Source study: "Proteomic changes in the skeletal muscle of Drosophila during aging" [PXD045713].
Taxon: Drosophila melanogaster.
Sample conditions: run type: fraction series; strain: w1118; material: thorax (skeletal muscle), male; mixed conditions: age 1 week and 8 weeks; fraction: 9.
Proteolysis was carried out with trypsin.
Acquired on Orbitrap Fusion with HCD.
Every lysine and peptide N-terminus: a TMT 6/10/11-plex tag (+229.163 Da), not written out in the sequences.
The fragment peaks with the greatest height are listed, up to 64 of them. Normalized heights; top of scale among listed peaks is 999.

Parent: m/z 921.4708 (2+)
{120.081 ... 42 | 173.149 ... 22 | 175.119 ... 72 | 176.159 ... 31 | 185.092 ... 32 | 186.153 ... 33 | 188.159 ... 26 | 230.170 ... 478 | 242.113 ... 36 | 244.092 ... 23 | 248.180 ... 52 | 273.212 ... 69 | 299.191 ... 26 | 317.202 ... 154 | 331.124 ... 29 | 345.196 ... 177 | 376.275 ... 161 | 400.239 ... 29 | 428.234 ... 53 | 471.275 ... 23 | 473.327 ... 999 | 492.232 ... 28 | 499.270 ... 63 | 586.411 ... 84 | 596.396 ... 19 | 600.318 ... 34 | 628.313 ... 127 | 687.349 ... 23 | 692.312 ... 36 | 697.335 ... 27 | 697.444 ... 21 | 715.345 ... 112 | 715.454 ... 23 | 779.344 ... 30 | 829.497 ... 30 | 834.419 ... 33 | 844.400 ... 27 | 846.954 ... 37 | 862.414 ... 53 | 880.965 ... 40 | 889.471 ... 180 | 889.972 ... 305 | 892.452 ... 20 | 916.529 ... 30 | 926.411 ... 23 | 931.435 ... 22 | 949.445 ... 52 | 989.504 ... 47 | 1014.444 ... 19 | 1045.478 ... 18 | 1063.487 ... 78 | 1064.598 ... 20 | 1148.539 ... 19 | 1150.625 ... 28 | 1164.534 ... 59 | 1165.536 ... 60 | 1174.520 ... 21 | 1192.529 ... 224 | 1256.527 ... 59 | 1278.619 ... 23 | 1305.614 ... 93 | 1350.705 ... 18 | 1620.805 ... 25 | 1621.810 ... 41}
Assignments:
y1: 376.28
y2: 473.33
y3: 586.41
y4: 715.45
y5: 829.50
y6: 916.53
y8: 1150.63
y10: 1350.71
b1: 345.20
b2: 492.23
b4: 692.31
b5: 779.34
b6: 926.41
b9: 1256.53
y4-H2O: 697.44
b2-CH4SO: 428.23
b3-CH4SO: 499.27
b4-CH4SO: 628.31
b5-CH4SO: 715.35
b6-CH4SO: 862.41
b7-CH4SO: 949.45
b8-CH4SO: 1063.49
b9-CH4SO: 1192.53
b10-CH4SO: 1305.61
a1: 317.20
parent-CH4SO++: 889.47
internal SNE: 331.12
imm(F): 120.08
tag ion: 230.17
parent-CH4SO++ M+1: 889.97
Leading candidate: DM[+15.9949]AESFSNEIPK (99%)
Mods: oxidation on M2
Share of listed intensity explained: 77%
Bonds covered: 10 of 11
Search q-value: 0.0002
Measured neutral mass: 1840.927 Da